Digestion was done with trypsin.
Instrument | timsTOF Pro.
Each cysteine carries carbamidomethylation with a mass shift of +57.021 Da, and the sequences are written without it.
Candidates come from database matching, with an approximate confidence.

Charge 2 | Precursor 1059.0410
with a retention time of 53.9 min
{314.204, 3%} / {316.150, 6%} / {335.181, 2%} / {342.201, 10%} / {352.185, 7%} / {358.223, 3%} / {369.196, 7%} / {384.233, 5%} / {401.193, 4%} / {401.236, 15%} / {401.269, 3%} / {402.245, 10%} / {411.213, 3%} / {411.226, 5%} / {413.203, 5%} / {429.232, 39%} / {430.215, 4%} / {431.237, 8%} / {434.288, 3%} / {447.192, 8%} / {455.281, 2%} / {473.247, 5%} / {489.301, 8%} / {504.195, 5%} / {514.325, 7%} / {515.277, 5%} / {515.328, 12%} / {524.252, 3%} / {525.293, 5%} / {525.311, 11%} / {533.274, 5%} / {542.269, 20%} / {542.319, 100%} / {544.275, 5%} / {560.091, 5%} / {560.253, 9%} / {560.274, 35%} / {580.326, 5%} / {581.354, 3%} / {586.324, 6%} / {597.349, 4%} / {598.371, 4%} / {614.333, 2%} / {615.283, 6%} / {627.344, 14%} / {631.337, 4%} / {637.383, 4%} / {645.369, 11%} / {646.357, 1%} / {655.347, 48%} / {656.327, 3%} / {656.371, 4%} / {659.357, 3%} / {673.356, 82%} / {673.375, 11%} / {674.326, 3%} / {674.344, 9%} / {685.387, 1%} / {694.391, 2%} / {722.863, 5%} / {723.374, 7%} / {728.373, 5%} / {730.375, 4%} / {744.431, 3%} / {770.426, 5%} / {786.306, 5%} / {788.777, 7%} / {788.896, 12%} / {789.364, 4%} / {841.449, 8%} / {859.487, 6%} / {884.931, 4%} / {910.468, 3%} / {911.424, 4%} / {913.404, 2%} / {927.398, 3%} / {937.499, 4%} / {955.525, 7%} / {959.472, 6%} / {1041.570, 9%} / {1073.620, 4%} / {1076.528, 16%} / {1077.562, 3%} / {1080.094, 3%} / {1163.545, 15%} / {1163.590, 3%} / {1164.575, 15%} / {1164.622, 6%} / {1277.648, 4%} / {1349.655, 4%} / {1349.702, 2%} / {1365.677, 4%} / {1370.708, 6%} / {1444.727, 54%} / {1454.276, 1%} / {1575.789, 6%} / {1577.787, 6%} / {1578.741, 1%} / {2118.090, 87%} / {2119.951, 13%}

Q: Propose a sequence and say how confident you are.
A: SIDILMPALSPTMEEGTLAK
ID confidence: 99%

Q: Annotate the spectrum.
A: {"489.301": "y5", "1076.528": "y10", "1163.545": "y11", "674.344": "y13++", "1444.727": "y14", "722.863": "y14++", "1575.789": "y15", "316.150": "b3", "429.232": "b4", "542.319": "b5", "673.356": "b6", "841.449": "b8", "1041.570": "b10", "1370.708": "b13", "314.204": "y3-NH3", "730.375": "y7-NH3", "411.226": "b4-H2O", "655.347": "b6-H2O", "401.236": "a4", "514.325": "a5", "342.201": "internal IDI"}